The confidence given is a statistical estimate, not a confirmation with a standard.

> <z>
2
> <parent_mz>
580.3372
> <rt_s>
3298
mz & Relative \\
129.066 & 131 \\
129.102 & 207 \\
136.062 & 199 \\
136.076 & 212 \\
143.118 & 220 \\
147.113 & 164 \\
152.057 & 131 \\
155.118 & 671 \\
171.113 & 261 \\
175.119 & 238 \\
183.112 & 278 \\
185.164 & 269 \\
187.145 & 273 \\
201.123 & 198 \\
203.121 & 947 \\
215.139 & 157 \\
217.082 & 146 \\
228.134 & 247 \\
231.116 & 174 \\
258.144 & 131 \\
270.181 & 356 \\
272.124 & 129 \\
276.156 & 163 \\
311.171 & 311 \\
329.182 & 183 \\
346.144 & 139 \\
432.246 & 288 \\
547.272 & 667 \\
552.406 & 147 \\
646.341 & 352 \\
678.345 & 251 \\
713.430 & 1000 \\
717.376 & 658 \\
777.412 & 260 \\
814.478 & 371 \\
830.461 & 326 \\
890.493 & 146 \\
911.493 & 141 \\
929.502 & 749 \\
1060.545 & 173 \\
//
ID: GLVIVTGATGSGK (probable)
PTMs: none
Theoretical neutral mass: 1158.6608 Da
Mass error: -0.9 ppm
Intensity explained: 15%
Backbone bonds with an ion: 5 of 12
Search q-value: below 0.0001
Source protein: PilU, Type IV pilus twitching motility protein (pilU, Q1LJ68)
Observed mass: 1158.660 Da
Residues whose order the peaks leave open: G1-L2, T6-G12
Fragment annotation:
270.181 → b_3
171.113 → b_2
777.412 → y_9
678.345 → y_8
143.118 → a_2
129.102 → y_1-H2O
147.113 → y_1
890.493 → y_10

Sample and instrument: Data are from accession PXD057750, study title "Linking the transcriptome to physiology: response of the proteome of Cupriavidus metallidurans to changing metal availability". The sample was sourced from Cupriavidus metallidurans CH34. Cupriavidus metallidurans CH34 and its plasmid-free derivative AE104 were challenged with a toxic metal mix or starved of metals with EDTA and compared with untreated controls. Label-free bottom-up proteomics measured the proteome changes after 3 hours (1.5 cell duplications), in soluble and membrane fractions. Recorded for this sample: medium: Tris-buffered mineral salt medium with sodium gluconate. Protease: trypsin. MS/MS on Orbitrap Exploris 480, fragmentation by HCD.